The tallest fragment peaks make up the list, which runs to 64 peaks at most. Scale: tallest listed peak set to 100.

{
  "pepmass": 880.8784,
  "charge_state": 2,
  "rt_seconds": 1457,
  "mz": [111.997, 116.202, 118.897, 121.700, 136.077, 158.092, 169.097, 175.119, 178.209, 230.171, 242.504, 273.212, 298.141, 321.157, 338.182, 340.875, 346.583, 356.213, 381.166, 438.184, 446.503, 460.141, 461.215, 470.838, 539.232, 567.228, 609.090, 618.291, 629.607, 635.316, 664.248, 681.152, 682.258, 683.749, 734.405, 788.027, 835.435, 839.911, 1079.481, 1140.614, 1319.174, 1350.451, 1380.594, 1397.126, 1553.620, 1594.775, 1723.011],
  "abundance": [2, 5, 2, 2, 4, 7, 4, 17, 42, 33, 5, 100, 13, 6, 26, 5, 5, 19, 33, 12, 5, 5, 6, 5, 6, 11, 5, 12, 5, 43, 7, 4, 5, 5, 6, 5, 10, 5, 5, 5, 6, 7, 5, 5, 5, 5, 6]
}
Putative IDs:
* [TMT6plex]-C[Trioxidation]GEDEDTVPAEYR | 0.90
Modified residues: a TMT 6/10/11-plex tag on the N-terminus and trioxidation on C1
Formula: C68[13C]4H110N17[15N]O31S
Calculated mass: 1759.7410 Da
Error: +0.7 ppm
Intensity explained: 47%
Bond coverage: 8 of 12
Protein: Calpastatin (Cast, P51125)
Organism: Mus musculus
Measured neutral mass: 1759.742 Da
Stretches of unproven order: E5-D6, T7-V8, P9-E11
Peak labels:
y1+: 175.119
y2+: 338.182
y5+: 635.316
y7+: 835.435
y9+: 1079.481
y12+: 1380.594
b1+: 381.166
b2+: 438.184
b3+: 567.228
b4+: 682.258
y1-NH3+: 158.092
y2-NH3+: 321.157
y5-NH3+: 618.291
b4-H2O+: 664.248
a3+: 539.232
int PAE: 298.141
immonium Y: 136.077
cleaved tag: 230.171

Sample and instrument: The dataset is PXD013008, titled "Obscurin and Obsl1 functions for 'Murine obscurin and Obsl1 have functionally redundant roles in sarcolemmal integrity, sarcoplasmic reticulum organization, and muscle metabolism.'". Sampled organism(s): Mus musculus. Sample conditions: run type: fraction series; material: soleus muscle. The proteins were cleaved with trypsin. Acquisition: HCD on LTQ Orbitrap Elite.